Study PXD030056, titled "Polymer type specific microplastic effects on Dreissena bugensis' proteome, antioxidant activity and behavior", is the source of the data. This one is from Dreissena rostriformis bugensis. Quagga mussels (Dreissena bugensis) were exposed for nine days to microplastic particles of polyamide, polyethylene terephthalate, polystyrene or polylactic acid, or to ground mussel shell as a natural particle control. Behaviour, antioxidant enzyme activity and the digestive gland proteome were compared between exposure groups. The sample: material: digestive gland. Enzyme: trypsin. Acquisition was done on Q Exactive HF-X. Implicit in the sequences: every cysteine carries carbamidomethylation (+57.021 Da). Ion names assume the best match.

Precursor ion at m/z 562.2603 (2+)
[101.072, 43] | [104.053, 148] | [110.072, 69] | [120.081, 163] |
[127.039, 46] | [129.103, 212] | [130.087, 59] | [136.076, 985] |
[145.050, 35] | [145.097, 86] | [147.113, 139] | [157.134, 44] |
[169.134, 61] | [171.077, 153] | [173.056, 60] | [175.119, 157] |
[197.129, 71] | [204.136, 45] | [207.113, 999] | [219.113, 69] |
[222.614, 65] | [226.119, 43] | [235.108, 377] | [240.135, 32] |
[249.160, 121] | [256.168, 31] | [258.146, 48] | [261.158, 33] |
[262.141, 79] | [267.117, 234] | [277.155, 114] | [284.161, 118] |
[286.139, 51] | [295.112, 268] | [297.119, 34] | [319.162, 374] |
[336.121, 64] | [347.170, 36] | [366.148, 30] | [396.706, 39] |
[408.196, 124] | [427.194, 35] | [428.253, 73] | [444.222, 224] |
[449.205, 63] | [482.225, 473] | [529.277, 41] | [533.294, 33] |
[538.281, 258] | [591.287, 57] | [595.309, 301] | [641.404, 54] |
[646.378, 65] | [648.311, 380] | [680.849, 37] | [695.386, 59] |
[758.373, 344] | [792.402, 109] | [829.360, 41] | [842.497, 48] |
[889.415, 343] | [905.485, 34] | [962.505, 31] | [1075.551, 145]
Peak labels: y(1) +K (147.113) | y(2) +D (262.141) | y(3) +G (319.162) | y(4) +Y (482.225) | y(5) +L (595.309) | y(6) +Y (758.373) | y(7) +M (889.415) | b(2) +AY (235.108) | b(3) +M (366.148) | y(1)-H2O (129.103) | y(1)-NH3 (130.087) | a(2) (207.113) | int(GD) (173.056) | int(YL-CO) (249.160) | int(YM-CO) (267.117) | int(YL) (277.155) | int(YM) (295.112) | int(YGD) (336.121) | int(MYL) (408.196) | int(LYGD) (449.205) | Imm-M (104.053) | Imm-Y (136.076)
Assignment: AYMYLYGDK
Confidence in the match: 99%
Mods: none | Formula: C53H74N10O15S | Precursor mass error: +0.4 ppm | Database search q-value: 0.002 | Measured neutral mass: 1122.506 Da | Cleavage: one end was not made by the enzyme